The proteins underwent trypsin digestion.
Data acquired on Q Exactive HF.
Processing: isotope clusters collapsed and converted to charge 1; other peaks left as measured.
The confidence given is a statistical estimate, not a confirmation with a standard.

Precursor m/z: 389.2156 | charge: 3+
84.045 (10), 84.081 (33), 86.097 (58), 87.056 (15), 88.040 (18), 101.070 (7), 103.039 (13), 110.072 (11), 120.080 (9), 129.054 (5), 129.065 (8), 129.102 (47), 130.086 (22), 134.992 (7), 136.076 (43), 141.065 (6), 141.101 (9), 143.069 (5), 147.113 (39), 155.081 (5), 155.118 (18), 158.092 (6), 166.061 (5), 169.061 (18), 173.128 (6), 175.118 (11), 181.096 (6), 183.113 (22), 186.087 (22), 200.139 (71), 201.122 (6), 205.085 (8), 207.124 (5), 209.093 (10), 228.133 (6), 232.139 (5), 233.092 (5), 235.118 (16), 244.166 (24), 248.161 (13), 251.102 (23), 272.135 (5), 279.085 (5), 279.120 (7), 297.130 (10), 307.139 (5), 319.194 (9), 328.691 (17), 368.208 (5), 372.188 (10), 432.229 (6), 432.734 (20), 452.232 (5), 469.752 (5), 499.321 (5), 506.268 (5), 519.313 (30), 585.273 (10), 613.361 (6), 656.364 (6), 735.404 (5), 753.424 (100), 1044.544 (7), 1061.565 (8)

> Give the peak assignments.
147.11	y1 +K
248.16	y2 +T
319.19	y3 +A
519.31	y5 +SL
656.36	y6 +H
328.69	y6 2+
753.42	y7 +P
469.75	y9 2+ +GQ
228.13	b2 +NL
129.10	y1-H2O
130.09	y1-NH3
735.40	y7-H2O
368.21	y7-H2O 2+
432.73	y8-NH3 2+
87.06	a1
200.14	a2
158.09	internal GQ-CO
173.13	internal SL-CO
183.11	internal SL-H2O
186.09	internal GQ
201.12	internal SL
207.12	internal PH-CO
235.12	internal PH
506.27	internal PHSLA
84.05	immonium Q-NH3
84.08	immonium K-NH3
86.10	immonium L/I
101.07	immonium Q
110.07	immonium H

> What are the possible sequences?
{"NLGQPHSLATK": "99%"}

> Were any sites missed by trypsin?
None were missed.